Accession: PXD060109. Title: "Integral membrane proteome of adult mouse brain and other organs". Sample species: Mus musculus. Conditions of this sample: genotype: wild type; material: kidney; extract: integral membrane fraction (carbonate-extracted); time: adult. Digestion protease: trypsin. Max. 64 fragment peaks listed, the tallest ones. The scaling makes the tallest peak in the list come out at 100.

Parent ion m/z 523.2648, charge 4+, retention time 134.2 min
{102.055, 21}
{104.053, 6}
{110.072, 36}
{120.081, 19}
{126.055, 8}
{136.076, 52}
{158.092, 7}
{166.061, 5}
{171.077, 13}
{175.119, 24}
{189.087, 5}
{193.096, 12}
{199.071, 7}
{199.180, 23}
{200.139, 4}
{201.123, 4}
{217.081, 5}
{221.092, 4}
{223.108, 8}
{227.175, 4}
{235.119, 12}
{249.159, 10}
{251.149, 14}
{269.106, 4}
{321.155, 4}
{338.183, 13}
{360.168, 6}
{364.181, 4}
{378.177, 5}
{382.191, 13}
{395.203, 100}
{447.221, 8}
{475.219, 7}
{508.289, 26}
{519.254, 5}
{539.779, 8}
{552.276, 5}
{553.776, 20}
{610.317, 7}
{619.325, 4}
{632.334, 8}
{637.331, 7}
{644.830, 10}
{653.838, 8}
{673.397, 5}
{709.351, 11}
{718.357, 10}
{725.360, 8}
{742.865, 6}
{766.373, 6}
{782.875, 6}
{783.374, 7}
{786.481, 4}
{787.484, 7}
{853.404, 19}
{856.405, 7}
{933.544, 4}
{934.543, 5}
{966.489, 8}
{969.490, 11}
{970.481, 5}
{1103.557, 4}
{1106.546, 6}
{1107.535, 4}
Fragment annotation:
102.055  a1
104.053  immonium M
110.072  immonium H
136.076  immonium Y
158.092  y1-NH3
175.119  y1
189.087  a2
193.096  int. GY-CO
199.071  b2-H2O
199.180  int. IL-CO
201.123  int. LS
217.081  b2
221.092  int. GY
227.175  int. IL
251.149  int. LH
269.106  int. HM
321.155  y2-NH3
338.183  y2
378.177  y3-NH3
382.191  int. LHM
395.203  y3
475.219  b4-H2O
508.289  y4
552.276  y9++
553.776  b9-H2O++
610.317  b10-H2O++
619.325  b10++
637.331  y5
653.838  b11-H2O++
718.357  b12-H2O++
725.360  b6-H2O
742.865  y12++
766.373  y6
782.875  b13-H2O++
783.374  b13-H2O++ isotope
853.404  y7
856.405  b7-H2O
966.489  y8
969.490  b8-H2O
1103.557  y9
1106.546  b9-H2O
Rank 1: ESYILHMIHLSEELGYR
Estimated probability: 99%
Molecular formula: C94H144N24O28S
Monoisotopic mass: 2089.0303 Da
Intensity explained: 76%
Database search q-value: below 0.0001
Source protein: Phospholipase ABHD3 (Abhd3, Q91ZH7)
Species: Mus musculus